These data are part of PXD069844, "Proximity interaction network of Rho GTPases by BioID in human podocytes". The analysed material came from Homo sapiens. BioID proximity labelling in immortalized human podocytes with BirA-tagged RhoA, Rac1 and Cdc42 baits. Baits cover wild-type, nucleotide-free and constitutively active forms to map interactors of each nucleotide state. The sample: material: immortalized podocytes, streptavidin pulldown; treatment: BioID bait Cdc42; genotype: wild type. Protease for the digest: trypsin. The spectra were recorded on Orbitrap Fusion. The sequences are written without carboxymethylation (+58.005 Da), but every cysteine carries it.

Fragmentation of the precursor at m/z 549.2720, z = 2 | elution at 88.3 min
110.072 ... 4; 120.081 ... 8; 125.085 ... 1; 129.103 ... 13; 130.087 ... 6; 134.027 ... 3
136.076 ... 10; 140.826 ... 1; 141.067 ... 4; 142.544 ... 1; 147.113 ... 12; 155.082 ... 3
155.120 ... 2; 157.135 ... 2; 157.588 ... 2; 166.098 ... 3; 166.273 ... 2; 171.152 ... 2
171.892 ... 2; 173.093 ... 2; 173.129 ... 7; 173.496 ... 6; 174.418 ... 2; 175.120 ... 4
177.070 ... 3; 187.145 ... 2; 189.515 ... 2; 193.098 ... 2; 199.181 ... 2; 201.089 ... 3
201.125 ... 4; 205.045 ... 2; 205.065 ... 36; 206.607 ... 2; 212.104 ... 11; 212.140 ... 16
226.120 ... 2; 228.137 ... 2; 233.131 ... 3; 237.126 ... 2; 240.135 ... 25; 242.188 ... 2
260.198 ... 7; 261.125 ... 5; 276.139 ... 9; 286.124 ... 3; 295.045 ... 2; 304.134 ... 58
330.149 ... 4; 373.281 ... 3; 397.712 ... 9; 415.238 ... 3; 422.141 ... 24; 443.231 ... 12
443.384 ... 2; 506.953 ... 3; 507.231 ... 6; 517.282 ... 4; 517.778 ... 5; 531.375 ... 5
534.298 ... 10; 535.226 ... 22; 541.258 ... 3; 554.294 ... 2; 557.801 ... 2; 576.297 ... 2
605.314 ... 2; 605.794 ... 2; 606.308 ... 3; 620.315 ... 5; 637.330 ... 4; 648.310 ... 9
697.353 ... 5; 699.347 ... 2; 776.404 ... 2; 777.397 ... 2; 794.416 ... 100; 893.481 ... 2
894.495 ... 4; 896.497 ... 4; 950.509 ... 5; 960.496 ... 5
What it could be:
1) M[+15.9949]GVPYCIIK (prob. 0.99)
PTMs: oxidation on M1
Formula: C49H80N10O14S2
Calculated monoisotopic mass: 1096.5297 Da
Precursor mass error: -0.2 ppm
Explained intensity: 65%
Backbone bonds with an ion: 7 of 8
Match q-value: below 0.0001
Order not shown by the fragments: P4-Y5
Fragment annotation:
y1-H2O: 129.103
y1-NH3: 130.087
Y immonium: 136.076
b2-CH4SO: 141.067
y1: 147.113
a2: 177.070
b2: 205.065
int(PY-CO): 233.131
b3-CH4SO: 240.135
y2-H2O: 242.188
y2: 260.198
int(PY): 261.125
a3: 276.139
b3-H2O: 286.124
b3: 304.134
y3: 373.281
y6(2+): 397.712
int(PYC): 422.141
y4: 534.298
int(PYCI): 535.226
int(PYCII): 648.310
y6-NH3: 777.397
y6: 794.416
y7: 893.481
y8: 950.509